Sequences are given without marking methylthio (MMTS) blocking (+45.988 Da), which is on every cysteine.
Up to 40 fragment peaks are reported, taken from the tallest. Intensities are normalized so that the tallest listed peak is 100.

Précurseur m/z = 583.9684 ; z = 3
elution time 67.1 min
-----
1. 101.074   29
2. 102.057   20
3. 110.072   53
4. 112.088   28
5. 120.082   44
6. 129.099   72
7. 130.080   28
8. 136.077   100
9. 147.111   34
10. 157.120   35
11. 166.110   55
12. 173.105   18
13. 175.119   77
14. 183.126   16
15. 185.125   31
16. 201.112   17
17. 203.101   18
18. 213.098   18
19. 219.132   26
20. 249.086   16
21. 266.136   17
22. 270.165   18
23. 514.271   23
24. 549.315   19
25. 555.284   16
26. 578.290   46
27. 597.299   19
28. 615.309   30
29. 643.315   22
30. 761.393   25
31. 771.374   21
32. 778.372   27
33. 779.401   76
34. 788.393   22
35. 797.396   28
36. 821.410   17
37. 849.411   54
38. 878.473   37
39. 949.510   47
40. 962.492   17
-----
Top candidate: RDELTYALQEAERR
Reliability: very strong
Mods: none
Monoisotopic mass: 1748.8806 Da
Precursor error: +1.6 ppm
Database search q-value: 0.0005
Fragment assignments:
-----
1. 101.074   29 (none)
2. 102.057   20 (none)
3. 110.072   53 (none)
4. 112.088   28 (Imm-R-NH3)
5. 120.082   44 (none)
6. 129.099   72 (none)
7. 130.080   28 (none)
8. 136.077   100 (Imm-Y)
9. 147.111   34 (none)
10. 157.120   35 (none)
11. 166.110   55 (none)
12. 173.105   18 (none)
13. 175.119   77 (y1+)
14. 183.126   16 (none)
15. 185.125   31 (none)
16. 201.112   17 (none)
17. 203.101   18 (none)
18. 213.098   18 (none)
19. 219.132   26 (none)
20. 249.086   16 (none)
21. 266.136   17 (none)
22. 270.165   18 (none)
23. 514.271   23 (none)
24. 549.315   19 (none)
25. 555.284   16 (none)
26. 578.290   46 (precursor-NH3+++)
27. 597.299   19 (b5-H2O+)
28. 615.309   30 (b5+)
29. 643.315   22 (y5-NH3+)
30. 761.393   25 (none)
31. 771.374   21 (y6-NH3+)
32. 778.372   27 (b6+)
33. 779.401   76 (none)
34. 788.393   22 (y6+)
35. 797.396   28 (y13++)
36. 821.410   17 (a7+)
37. 849.411   54 (b7+)
38. 878.473   37 (none)
39. 949.510   47 (none)
40. 962.492   17 (b8+)
-----

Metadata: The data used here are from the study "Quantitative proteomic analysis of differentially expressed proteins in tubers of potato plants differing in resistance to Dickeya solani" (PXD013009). The sample is from Solanum tuberosum. The digestion used trypsin. Instrument | Q Exactive.